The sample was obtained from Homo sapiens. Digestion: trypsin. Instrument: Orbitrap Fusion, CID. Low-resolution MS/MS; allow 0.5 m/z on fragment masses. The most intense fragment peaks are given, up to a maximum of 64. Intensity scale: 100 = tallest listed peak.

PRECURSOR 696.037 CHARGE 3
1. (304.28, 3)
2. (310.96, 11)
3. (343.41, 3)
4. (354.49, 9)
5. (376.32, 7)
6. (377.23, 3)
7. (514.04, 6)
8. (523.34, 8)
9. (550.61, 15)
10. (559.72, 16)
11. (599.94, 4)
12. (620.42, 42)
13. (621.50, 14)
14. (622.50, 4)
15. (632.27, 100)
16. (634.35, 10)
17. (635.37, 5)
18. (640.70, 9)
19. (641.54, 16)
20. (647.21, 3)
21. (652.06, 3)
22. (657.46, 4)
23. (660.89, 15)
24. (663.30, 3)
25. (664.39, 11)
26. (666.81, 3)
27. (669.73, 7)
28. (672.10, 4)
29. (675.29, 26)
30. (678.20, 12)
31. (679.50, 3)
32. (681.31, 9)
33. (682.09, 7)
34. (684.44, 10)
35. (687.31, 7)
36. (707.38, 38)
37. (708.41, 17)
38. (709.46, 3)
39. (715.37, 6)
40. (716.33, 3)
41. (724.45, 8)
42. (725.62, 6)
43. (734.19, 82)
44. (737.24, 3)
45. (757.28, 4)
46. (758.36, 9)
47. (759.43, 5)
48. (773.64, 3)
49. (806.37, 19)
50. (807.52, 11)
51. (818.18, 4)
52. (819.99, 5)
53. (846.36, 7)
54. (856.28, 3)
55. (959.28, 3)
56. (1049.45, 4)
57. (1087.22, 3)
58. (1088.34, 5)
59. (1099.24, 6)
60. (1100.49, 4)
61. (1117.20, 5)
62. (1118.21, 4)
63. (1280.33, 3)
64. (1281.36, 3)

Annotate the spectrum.
y3++ = 310.96, y4++ = 354.49, y1 = 376.32, y2 = 523.34, b9++ = 559.72, y3 = 620.42, y3 iso1 = 621.50, b4 = 632.27, b10++ = 640.70, b11-H2O++ = 681.31, y4 = 707.38, y4 iso1 = 708.41, b5-H2O = 715.37, b12++ = 734.19, y5 = 806.37, y5 iso1 = 807.52

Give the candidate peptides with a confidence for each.
  (tmt)-MGDVTPEGTYVSPFK(tmt) (99%)

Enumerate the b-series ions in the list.
b4, b9, b10 and b12.

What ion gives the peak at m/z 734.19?
At m/z 734.19: b12++, corresponding to the first 12 residues (MGDVTPEGTYVS), charge 2+.